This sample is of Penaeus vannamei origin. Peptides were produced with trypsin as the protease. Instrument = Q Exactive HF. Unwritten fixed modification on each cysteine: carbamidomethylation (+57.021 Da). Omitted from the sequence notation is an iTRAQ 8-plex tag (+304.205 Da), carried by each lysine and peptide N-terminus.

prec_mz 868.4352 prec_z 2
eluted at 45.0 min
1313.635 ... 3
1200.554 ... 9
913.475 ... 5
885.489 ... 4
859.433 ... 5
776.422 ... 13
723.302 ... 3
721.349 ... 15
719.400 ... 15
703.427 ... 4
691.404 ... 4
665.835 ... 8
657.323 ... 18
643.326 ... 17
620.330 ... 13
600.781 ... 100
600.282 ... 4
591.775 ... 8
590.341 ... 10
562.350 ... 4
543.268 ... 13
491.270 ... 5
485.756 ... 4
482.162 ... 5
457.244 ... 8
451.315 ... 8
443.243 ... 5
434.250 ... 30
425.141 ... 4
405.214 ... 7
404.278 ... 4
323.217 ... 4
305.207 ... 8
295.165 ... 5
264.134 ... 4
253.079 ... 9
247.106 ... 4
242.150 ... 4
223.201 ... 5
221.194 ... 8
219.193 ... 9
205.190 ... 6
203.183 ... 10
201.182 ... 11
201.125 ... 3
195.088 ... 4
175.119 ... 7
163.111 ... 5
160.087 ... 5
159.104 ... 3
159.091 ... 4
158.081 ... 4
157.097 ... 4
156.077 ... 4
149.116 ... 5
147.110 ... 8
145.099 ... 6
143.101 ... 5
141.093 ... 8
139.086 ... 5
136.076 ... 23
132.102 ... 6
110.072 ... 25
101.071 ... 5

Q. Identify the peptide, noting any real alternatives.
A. EWVGHGDDIQYL [99%]

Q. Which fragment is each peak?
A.
| m/z | ion |
|---|---|
| 101.071 | Imm-Q |
| 110.072 | Imm-H |
| 132.102 | y1 |
| 136.076 | Imm-Y |
| 157.097 | internal-VG |
| 159.091 | Imm-W |
| 195.088 | internal-GH |
| 242.150 | internal-IQ |
| 295.165 | y2 |
| 405.214 | y3-18 |
| 425.141 | internal-HGDD |
| 434.250 | b1 |
| 485.756 | b6^2+ |
| 543.268 | b7^2+ |
| 591.775 | b8-18^2+ |
| 600.781 | b8^2+ |
| 620.330 | b2 |
| 657.323 | b9^2+ |
| 691.404 | a3 |
| 719.400 | b3 |
| 721.349 | b10^2+ |
| 776.422 | b4 |
| 859.433 | prec-18^2+ |
| 885.489 | a5 |
| 913.475 | b5 |
| 1200.554 | b8 |
| 1313.635 | b9 |

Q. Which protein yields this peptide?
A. JHE-like carboxylesterase 1 (C7M84_007118, A0A3R7QQ39), residues 335 to 346.

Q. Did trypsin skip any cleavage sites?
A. No missed sites.

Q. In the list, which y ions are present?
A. y1 and y2.